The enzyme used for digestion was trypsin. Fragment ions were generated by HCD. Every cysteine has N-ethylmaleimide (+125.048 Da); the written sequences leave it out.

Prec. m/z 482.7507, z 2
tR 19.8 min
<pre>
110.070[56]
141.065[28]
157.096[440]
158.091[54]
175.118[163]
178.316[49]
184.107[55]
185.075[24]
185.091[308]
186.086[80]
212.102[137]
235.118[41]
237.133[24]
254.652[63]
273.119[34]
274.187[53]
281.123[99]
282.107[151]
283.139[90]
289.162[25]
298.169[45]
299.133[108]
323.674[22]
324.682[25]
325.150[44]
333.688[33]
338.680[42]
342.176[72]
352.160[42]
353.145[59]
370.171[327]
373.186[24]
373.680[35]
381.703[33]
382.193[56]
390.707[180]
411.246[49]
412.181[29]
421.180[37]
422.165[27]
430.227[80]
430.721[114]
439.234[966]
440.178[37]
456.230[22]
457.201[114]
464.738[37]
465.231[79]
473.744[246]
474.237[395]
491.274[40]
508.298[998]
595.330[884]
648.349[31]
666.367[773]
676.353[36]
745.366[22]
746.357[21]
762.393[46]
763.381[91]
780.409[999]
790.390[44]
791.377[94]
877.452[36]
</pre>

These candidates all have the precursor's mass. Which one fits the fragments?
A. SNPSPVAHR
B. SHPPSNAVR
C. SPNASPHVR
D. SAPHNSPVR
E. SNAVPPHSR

Answer: C

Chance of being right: 0.99
Peaks accounted for: {"imm. H": 110.070, "a2": 157.096, "y1-NH3": 158.091, "y1": 175.118, "PN-CO internal": 184.107, "b2": 185.091, "NA internal": 186.086, "PN internal": 212.102, "PH internal": 235.118, "HV internal": 237.133, "y4^2": 254.652, "NAS internal": 273.119, "y2": 274.187, "b3-H2O": 281.123, "b3-NH3": 282.107, "PNA internal": 283.139, "y5-H2O^2": 289.162, "y5^2": 298.169, "b3": 299.133, "y6-H2O^2": 324.682, "y6^2": 333.688, "a4": 342.176, "b4-H2O": 352.160, "b4-NH3": 353.145, "b4": 370.171, "y7-H2O^2": 381.703, "y7-NH3^2": 382.193, "y7^2": 390.707, "y3": 411.246, "y8-H2O^2": 430.227, "y8-NH3^2": 430.721, "y8^2": 439.234, "b5-NH3": 440.178, "b5": 457.201, "precursor-H2O^2": 473.744, "precursor-NH3^2": 474.237, "y4-NH3": 491.274, "y4": 508.298, "y5": 595.330, "y6-H2O": 648.349, "y6": 666.367, "y7-H2O": 762.393, "y7-NH3": 763.381, "y7": 780.409, "b8": 790.390, "y8": 877.452}